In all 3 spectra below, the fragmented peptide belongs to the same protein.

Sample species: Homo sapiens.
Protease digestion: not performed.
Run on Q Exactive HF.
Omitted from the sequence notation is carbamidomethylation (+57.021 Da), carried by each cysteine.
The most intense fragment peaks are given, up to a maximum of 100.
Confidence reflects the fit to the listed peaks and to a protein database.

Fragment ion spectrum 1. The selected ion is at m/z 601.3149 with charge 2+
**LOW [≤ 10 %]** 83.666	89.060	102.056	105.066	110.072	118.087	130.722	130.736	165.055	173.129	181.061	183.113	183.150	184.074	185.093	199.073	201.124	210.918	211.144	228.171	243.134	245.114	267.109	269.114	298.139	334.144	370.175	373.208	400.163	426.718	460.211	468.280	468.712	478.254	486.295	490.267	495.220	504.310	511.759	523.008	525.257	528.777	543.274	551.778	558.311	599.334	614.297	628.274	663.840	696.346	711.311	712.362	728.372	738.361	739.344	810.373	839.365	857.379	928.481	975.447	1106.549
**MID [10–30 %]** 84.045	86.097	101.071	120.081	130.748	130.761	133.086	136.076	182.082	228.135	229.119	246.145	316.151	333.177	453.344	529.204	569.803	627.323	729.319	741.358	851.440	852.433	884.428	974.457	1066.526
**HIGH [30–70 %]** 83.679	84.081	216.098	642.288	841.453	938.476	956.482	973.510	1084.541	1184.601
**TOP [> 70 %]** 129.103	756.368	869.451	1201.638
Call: KVFDHEISQV
Probability correct: 0.99
Marked peaks: imm(E-18) 84.045, imm(K-17) 84.081, imm(L/I) 86.097, imm(Q) 101.071, imm(E) 102.056, imm(H) 110.072, y1 118.087, imm(F) 120.081, b2-17 211.144, y2-18 228.135, b2 228.171, y2-17 229.119, y2 246.145, y3-17 316.151, y3 333.177, b6-17^2 370.175, internal FDH 400.163, b7-17^2 426.718, b4 490.267, internal DHEI 495.220, internal FDHE 529.204, a5 599.334, b5 627.323, y6 712.362, a6 728.372, b6-18 738.361, b6-17 739.344, b6 756.368, a7 841.453, b7-18 851.440, b7-17 852.433, b7 869.451, b8-18 938.476, b8 956.482, y8 974.457, b9-18 1066.526, b9 1084.541

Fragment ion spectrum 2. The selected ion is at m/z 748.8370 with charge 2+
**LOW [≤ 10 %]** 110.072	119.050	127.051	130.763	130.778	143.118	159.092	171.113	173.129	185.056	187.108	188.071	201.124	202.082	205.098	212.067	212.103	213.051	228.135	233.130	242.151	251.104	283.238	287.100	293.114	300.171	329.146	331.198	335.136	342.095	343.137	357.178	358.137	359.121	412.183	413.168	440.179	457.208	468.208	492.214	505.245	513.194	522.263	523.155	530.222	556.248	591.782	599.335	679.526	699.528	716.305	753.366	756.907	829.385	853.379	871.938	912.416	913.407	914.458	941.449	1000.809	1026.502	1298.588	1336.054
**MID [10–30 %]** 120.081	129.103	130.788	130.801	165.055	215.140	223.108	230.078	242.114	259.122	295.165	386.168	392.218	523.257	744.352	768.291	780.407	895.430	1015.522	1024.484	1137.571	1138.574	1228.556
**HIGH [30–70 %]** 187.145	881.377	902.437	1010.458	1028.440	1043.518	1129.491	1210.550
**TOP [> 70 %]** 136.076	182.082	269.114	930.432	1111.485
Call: DNEGSQHIFTVSY
Probability correct: 0.99
Marked peaks: imm(H) 110.072, imm(F) 120.081, imm(Y) 136.076, internal TV-28 173.129, y1 182.082, internal VS 187.108, internal TV 201.124, a2 202.082, b2-18 212.067, b2-17 213.051, b2 230.078, y2-18 251.104, y2 269.114, b3-17 342.095, b3 359.121, b10-18^2 556.248, b7 768.291, a8 853.379, b8 881.377, b9 1028.440, b10-18 1111.485, b10 1129.491, b11-18 1210.550, b11 1228.556

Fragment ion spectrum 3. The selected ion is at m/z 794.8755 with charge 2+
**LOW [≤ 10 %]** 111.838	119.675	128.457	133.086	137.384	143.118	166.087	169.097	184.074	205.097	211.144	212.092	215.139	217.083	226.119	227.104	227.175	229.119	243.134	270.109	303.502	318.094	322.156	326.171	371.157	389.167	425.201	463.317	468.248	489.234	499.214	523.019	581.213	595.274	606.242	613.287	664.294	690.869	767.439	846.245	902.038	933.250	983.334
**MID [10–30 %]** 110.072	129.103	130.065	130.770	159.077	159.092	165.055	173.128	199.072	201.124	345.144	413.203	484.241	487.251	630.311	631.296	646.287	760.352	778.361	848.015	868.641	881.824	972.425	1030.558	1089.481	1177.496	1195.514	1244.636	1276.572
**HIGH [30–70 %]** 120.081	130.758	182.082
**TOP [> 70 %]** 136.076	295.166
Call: ASETLEFGSESGVLY
Probability correct: 0.99
Marked peaks: imm(F) 120.081, imm(Y) 136.076, b2 159.077, y1 182.082, b3-18 270.109, y2 295.166, b4-18 371.157, b4 389.167, b5-18 484.241, b6-18 613.287, b6 631.296, b7-18 760.352, b7 778.361, b12-18 1177.496, b12 1195.514, b13-18 1276.572

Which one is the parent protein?
Receptor-type tyrosine-protein phosphatase zeta (PTPRZ1, P23471).